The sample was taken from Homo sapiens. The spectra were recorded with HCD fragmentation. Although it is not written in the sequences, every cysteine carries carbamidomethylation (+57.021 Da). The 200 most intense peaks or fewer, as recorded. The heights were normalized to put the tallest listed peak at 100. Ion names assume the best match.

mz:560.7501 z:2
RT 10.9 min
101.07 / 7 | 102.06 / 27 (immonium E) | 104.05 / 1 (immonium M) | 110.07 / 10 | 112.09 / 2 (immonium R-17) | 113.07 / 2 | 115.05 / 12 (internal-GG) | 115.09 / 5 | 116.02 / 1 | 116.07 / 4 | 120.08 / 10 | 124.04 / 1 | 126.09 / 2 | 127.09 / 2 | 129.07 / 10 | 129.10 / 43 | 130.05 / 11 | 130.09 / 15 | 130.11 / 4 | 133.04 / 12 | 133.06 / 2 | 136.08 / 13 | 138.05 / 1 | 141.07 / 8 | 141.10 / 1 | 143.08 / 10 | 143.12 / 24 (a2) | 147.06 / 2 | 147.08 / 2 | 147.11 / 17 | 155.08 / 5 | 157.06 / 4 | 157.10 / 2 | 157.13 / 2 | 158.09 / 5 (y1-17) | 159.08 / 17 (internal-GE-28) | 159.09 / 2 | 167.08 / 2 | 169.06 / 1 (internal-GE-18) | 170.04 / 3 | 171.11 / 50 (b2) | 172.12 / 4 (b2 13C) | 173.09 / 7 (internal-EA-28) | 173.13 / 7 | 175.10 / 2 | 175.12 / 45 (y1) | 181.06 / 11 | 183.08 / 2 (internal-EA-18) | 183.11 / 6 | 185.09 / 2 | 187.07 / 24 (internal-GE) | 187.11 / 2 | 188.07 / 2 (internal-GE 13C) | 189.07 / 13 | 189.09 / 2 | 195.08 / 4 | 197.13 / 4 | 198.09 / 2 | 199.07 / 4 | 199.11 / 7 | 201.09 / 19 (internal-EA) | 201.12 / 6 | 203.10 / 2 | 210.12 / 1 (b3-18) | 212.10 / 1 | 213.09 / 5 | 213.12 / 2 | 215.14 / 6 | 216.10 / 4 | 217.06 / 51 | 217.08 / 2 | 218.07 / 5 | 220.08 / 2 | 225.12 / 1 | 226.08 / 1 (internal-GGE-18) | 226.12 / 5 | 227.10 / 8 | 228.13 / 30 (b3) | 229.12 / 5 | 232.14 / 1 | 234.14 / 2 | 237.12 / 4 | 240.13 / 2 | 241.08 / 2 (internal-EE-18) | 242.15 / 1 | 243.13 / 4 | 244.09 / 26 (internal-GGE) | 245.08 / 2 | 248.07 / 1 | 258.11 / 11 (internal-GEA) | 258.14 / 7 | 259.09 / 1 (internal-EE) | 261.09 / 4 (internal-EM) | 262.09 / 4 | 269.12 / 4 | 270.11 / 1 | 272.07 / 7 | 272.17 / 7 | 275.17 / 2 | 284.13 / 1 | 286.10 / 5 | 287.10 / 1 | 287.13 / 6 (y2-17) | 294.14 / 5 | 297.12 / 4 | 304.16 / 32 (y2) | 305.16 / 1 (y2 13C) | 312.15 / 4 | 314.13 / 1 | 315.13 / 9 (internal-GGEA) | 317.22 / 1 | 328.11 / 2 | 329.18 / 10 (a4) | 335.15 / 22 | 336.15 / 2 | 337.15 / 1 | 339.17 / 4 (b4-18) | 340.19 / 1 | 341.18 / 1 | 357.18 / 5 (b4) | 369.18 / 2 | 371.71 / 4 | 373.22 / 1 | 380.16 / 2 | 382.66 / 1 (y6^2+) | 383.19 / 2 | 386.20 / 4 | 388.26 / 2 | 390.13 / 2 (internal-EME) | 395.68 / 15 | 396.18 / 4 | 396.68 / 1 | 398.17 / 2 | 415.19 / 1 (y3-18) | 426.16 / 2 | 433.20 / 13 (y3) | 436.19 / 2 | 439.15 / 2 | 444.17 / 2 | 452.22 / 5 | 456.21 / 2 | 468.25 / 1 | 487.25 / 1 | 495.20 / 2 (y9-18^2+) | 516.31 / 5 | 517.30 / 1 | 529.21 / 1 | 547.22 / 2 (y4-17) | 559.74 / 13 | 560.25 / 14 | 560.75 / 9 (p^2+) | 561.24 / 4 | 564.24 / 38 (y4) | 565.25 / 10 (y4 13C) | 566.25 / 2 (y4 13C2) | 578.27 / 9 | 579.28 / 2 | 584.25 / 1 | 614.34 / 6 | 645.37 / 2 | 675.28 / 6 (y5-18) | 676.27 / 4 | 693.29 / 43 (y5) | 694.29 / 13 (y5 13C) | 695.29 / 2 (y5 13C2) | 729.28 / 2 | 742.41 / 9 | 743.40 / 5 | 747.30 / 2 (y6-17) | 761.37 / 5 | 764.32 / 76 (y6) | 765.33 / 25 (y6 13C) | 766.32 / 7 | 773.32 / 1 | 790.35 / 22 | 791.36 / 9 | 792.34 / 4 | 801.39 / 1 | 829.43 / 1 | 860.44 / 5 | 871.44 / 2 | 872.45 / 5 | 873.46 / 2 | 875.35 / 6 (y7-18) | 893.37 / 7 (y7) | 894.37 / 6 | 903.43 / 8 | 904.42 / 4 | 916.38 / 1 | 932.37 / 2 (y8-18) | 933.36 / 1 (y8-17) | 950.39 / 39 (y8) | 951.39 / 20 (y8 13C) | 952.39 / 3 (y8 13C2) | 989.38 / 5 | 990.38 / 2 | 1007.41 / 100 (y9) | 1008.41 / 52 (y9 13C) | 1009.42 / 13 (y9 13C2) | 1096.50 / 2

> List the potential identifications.
LGGEAEMEER - secure, 99%

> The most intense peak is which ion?
Ion: y9. m/z: 1007.41. Corresponds to the last 9 residues (GGEAEMEER), charge 1+.

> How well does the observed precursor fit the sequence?
The m/z calculates to 560.7506, so the error is -0.9 ppm.